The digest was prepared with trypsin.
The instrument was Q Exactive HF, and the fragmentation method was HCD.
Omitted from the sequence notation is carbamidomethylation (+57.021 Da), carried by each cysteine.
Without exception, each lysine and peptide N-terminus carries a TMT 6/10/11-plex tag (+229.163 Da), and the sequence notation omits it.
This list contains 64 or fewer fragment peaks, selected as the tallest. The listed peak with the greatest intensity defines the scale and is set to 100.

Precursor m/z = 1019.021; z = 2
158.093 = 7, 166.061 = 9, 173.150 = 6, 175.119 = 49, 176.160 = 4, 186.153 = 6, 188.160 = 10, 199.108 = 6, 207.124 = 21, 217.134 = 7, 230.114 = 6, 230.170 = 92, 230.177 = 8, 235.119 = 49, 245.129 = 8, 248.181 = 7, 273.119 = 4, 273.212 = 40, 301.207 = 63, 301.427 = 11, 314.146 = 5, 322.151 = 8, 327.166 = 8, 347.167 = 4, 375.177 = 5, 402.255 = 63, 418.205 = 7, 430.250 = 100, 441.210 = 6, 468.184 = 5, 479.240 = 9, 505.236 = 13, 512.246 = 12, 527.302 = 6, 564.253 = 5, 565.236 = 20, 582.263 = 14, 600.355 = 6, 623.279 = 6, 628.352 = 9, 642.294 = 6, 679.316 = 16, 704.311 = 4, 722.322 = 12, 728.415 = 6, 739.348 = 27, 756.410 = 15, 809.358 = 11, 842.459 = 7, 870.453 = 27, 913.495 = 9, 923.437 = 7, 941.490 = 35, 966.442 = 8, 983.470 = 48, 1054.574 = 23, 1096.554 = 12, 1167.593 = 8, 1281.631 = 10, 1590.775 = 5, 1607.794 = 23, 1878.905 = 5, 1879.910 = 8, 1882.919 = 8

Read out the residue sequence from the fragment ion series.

Given a precursor m/z of 1019.021 and a charge of 2+, the neutral mass equals 2036.027 Da.

y-ion series, C-terminus onward, starting at 19.018 (water plus a proton):
y1 175.119: +156.101 = R
y3 347.167: +172.048 = a gap, perhaps D + G
y4 418.205: +71.038 = A
y5 505.236: +87.031 = S
y6 642.294: +137.058 = H
y7 739.348: +97.054 = P
y9 983.470: +244.122 = a gap, perhaps F + P, or L/I + M
y10 1096.554: +113.084 = L/I
y11 1167.593: +71.039 = A
y12 1281.631: +114.038 = N
y(n) 1607.794: +326.163 = a stretch that the mass alone does not identify
Going from the last y ion to the whole peptide (MH+): 429.24 = a gap, perhaps A + E, after taking off the terminal +229.16

b series, reading in from the N-terminus, initial value a proton (1.007):
b1 301.207: +300.200 = A with the terminal +229.16
b2 430.250: +129.043 = E
b3 527.302: +97.052 = P
b4 628.352: +101.050 = T
b5 756.410: +128.058 = Q
b6 870.453: +114.043 = N
b7 941.490: +71.037 = A
b8 1054.574: +113.084 = L/I

Combined: AEPTQNAL[gap 244.122]PHSA[gap 172.048]R. These steps give only the mass of each gap. Read L as L or I.

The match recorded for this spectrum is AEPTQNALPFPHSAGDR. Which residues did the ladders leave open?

244.122 Da is PF, whose residues add up to 244.121.
172.048 Da is GD, whose residues add up to 172.048.
Calculated mass 2036.028 Da; observed 2036.027 Da.

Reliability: 0.99
Annotation: 430.250 (b2) | 230.170 (intact tag) | 301.207 (b1) | 402.255 (a2) | 235.119 (internal PH) | 175.119 (y1) | 983.470 (y9) | 273.212 (a1) | 941.490 (b7) | 870.453 (b6) | 739.348 (y7) | 1607.794 (y15) | 1054.574 (b8) | 207.124 (internal PH-CO) | 565.236 (internal PHSAGD) | 756.410 (b5) | 505.236 (y5) | 722.322 (y7-NH3) | 512.246 (internal PTQNA) | 1096.554 (y10) | 1281.631 (y12) | 628.352 (b4) | 913.495 (a7) | 479.240 (internal PFPH) | 327.166 (internal PTQ) | 1167.593 (y11) | 966.442 (y9-NH3) | 245.129 (internal PF) | 322.151 (internal PHS) | 217.134 (internal PF-CO) | 158.093 (y1-NH3) | 418.205 (y4) | 842.459 (a6) | 527.302 (b3) | 600.355 (a4) | 728.415 (a5) | 642.294 (y6) | 230.114 (internal TQ) | 441.210 (internal PTQN) | 199.108 (internal PT) | 314.146 (internal QNA) | 1590.775 (y15-NH3) | 273.119 (y2-NH3) | 347.167 (y3)